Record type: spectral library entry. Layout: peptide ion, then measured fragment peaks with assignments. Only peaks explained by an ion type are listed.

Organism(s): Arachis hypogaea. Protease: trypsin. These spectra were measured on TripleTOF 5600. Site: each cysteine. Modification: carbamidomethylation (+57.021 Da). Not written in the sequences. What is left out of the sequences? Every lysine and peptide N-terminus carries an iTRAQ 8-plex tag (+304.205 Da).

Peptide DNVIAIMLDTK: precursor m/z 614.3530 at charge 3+
104.05 | 3.9 (imm(M))
157.13 | 3.1 (int(IA-CO))
185.13 | 3.9 (int(IA))
217.14 | 12.2 (int(IM-CO))
229.12 | 1.9 (int(LD))
245.13 | 3.7 (int(IM))
305.21 | 5.1 (cleaved tag)
360.16 | 2.3 (int(MLD))
420.24 | 23.0 (b1+)
451.31 | 14.4 (y1+)
506.28 | 4.4 (a2+)
517.26 | 3.5 (b2-NH3+)
534.28 | 65.5 (b2+)
552.36 | 20.3 (y2+)
605.35 | 30.9 (a3+)
633.35 | 100.0 (b3+)
649.38 | 3.9 (y3-H2O+)
667.39 | 22.2 (y3+)
718.43 | 4.2 (a4+)
746.43 | 39.9 (b4+)
780.48 | 6.5 (y4+)
817.47 | 5.8 (b5+)
902.56 | 2.5 (a6+)
911.51 | 6.0 (y5+)
930.55 | 16.8 (b6+)
1061.58 | 4.0 (b7+)
Assignment confidence: very strong

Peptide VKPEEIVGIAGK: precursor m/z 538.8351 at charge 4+
305.21 | 36.7 (cleaved tag)
356.15 | 20.7 (int(PEE))
404.27 | 42.4 (b1+)
451.31 | 57.5 (y1+)
508.34 | 76.7 (y2+)
531.84 | 23.2 (b4++)
579.38 | 45.4 (y3+)
749.49 | 11.3 (y5+)
836.57 | 77.0 (b2+)
1163.71 | 22.1 (a5+)
1191.70 | 100.0 (b5+)
1304.79 | 32.8 (b6+)
1460.89 | 36.7 (b8+)
Assignment confidence: very strong

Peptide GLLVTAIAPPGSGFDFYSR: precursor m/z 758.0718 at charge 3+
127.09 | 2.8 (int(PG-CO))
136.08 | 3.6 (imm(Y))
155.08 | 6.9 (int(PG))
175.12 | 7.4 (y1+)
245.12 | 4.6 (y2-NH3+)
262.15 | 2.6 (y2+)
263.10 | 3.2 (int(FD))
299.13 | 2.5 (int(PGSG))
305.21 | 2.5 (cleaved tag)
320.12 | 3.0 (int(GFD))
362.23 | 22.7 (b1+)
425.21 | 4.3 (y3+)
446.20 | 3.7 (y7++)
447.32 | 15.8 (a2+)
475.31 | 70.3 (b2+)
560.40 | 10.8 (a3+)
561.23 | 8.0 (int(PGSGFD))
572.28 | 42.1 (y4+)
588.40 | 94.8 (b3+)
687.29 | 4.7 (y5+)
687.47 | 41.3 (b4+)
770.50 | 66.7 (b5-H2O+)
788.52 | 18.5 (b5+)
834.37 | 2.6 (y6+)
841.54 | 32.2 (b6-H2O+)
859.55 | 54.5 (b6+)
891.39 | 3.7 (y7+)
972.63 | 8.8 (b7+)
978.43 | 7.9 (y8+)
1035.45 | 29.4 (y9+)
1043.67 | 6.5 (b8+)
1132.51 | 51.2 (y10+)
1211.54 | 8.0 (y11-H2O+)
1229.55 | 100.0 (y11+)
1300.61 | 4.5 (y12+)
Assignment confidence: very strong